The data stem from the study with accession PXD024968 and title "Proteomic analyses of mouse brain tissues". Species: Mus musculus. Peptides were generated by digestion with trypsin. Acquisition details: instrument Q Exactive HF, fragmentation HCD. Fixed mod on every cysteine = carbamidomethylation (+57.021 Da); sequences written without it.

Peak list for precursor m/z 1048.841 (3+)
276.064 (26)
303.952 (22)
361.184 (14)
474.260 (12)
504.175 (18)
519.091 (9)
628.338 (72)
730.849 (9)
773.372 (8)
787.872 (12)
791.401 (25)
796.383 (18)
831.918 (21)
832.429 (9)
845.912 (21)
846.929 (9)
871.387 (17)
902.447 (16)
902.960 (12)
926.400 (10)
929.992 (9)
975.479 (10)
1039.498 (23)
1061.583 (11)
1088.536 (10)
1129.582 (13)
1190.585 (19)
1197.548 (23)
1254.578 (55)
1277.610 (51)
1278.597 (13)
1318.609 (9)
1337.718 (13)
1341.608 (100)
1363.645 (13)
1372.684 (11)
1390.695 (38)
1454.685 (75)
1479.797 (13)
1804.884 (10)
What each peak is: {"361.184": "y3+", "474.260": "y4+", "628.338": "y6+", "791.401": "y7+", "1039.498": "y9+", "1197.548": "y11+", "1254.578": "y12+", "1341.608": "y13+", "1454.685": "y14+", "276.064": "b2+", "504.175": "b4+", "773.372": "b6+", "1129.582": "b9+", "1363.645": "b11+", "796.383": "b13++", "845.912": "b14++", "902.447": "b15++", "1277.610": "y13-CH4SO+", "1390.695": "y14-CH4SO+", "730.849": "b12-NH3++", "787.872": "b13-NH3++"}
Candidates:
- CDIDIRKDLYANNVLSGGTTM[+15.9949]YPGIADR 0.99
Modified residues: oxidation on M21 | Theoretical neutral mass: 3143.5016 Da | Share of listed intensity explained: 73% | Cleavages seen: 15 of 27 | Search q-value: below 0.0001 | Neutral mass: 3143.501 Da